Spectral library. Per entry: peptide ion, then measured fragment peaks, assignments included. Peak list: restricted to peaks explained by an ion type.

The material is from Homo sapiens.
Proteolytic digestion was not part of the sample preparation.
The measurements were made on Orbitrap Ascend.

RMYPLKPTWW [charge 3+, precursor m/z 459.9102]
159.09 | 100.0 "imm W"
451.21 | 82.6 "b3"
789.44 | 73.3 "b6"
136.08 | 63.9 "imm Y"
661.35 | 53.6 "b5"
205.10 | 46.5 "y1"
633.35 | 40.3 "a5"
423.22 | 27.1 "a3"
723.42 | 14.5 "internal PLKPTW"
717.37 | 14.1 "y5"
367.18 | 13.5 "internal PTW-H2O"
288.15 | 12.7 "b2"
385.19 | 10.7 "internal PTW"
271.12 | 9.5 "b2-NH3"
Confidence in the match: very high, 99%

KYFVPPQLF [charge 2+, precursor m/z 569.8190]
601.33 | 100.0 "y5"
860.47 | 98.6 "b7"
538.30 | 66.1 "b4"
973.55 | 22.2 "b8"
323.17 | 20.2 "internal PPQ"
120.08 | 20.1 "imm F"
635.36 | 18.4 "b5"
279.17 | 17.4 "y2"
166.09 | 17.3 "y1"
510.31 | 15.4 "a4"
832.47 | 14.8 "a7"
436.26 | 10.3 "internal PPQL"
504.28 | 9.7 "y4"
226.12 | 9.6 "internal PQ"
732.41 | 6.8 "b6"
520.29 | 4.9 "b4-H2O"
283.14 | 4.3 "internal YF-CO"
311.14 | 4.1 "internal YF"
339.20 | 3.7 "internal PQL"
410.21 | 3.6 "internal YFV"
843.44 | 3.6 "b7-NH3"
421.22 | 3.6 "b3-H2O"
607.36 | 3.0 "a5"
945.55 | 3.0 "a8"
439.23 | 2.6 "b3"
264.17 | 2.4 "a2"
389.22 | 2.3 "y3-H2O"
Confidence in the match: very high, 99%